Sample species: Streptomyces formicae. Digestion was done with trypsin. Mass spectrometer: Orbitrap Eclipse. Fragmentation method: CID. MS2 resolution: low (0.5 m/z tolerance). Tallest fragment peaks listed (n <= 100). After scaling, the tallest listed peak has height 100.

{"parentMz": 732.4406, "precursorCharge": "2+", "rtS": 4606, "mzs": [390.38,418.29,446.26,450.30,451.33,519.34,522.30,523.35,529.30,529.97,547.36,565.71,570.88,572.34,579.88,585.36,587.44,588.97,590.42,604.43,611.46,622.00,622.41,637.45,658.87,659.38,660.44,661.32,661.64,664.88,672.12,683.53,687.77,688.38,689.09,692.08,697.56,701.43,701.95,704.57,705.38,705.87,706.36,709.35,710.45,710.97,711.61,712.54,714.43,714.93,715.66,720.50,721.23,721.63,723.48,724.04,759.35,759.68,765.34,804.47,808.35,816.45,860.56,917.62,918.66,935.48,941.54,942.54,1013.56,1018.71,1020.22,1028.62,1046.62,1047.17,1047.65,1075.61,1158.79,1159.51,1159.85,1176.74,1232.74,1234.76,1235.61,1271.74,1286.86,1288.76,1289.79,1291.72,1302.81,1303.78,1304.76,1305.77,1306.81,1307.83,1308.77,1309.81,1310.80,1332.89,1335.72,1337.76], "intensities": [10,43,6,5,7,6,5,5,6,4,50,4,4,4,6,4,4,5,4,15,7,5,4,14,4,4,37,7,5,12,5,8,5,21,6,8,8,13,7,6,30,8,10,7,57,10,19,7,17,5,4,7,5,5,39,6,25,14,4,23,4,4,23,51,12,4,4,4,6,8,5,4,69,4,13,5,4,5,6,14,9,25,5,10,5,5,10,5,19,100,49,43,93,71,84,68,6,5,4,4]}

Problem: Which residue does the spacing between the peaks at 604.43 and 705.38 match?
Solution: A gap of 100.95 fits threonine (T), residue mass 101.05.

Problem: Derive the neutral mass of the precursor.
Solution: 1462.867 Da, found by subtracting 1.00728 from the m/z and multiplying the difference by 2.

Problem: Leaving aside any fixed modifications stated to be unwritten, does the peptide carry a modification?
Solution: Yes, as follows: a TMTpro tag on the N-terminus.

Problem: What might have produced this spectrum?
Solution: (+304.21)-LELVTGTGTLR, 99%

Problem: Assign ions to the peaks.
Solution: 446.26 is y4 | 604.43 is y6 | 705.38 is y7 | 804.47 is y8 | 1046.62 is y10 | 418.29 is b1 | 660.44 is b3 | 759.68 is b4 | 860.56 is b5 | 1018.71 is b7 | 1075.61 is b8 | 1176.74 is b9 | 1289.79 is b10 | 688.38 is y7-NH3 | 1028.62 is y10-H2O | 1271.74 is b10-H2O | 390.38 is a1 | 519.34 is a2 | 547.36 is y5 or b2 | 917.62 is y9 or b6 | 723.48 is prec-H2O 2+ | 661.32 is b3 isotope

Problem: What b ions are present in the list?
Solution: b1, b3, b4, b5, b7, b8, b9 and b10.